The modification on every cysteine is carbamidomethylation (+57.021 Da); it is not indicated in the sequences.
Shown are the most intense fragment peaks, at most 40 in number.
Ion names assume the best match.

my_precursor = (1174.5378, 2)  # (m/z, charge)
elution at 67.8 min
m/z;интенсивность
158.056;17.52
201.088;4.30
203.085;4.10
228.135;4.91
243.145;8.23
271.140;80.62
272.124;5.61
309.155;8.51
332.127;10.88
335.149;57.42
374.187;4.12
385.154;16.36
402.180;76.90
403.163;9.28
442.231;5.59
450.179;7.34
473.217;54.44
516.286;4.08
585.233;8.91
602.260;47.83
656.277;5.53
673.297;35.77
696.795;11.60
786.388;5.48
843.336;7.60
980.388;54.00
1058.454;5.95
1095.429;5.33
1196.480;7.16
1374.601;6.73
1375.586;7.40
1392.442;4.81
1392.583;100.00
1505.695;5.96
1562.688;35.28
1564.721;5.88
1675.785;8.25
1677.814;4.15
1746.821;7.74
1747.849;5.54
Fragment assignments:
335.149	y2 +CR
450.179	y3 +D
843.336	y6 +TYE
980.388	y7 +H
1392.583	y11
696.795	y11^2+
1562.688	y13 +GI
1675.785	y14 +L
1746.821	y15 +A
158.056	b1 +(carb)-N
271.140	b2 +L
402.180	b3 +M
473.217	b4 +A
602.260	b5 +E
673.297	b6 +A
786.388	b7 +L
385.154	b3-NH3
585.233	b5-NH3
656.277	b6-NH3
243.145	a2
374.187	a3
201.088	internal-AE
203.085	internal-MA
272.124	internal-AEA
332.127	internal-MAE
403.163	internal-MAEA
Proposed sequence: (carb)-NLMAEALGIPVTDHTYEDCR, probability 99%
Modifications: carbamylation on the N-terminus | Elemental formula: C98H154N28O35S2 | Theoretical neutral mass: 2347.0573 Da | Mass error: +1.6 ppm | Intensity explained: 89% | Backbone bonds with an ion: 12 of 19

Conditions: Sample origin: Homo sapiens. Recorded for this sample: clinical group: histologically normal; time: adult; material: monocytes; extract: basic reversed-phase peptide fractionation; method: basic reversed-phase fractionation, LTQ Orbitrap Elite; fraction: 24. Proteins were cut into peptides with trypsin. Ion dissociation was performed by HCD.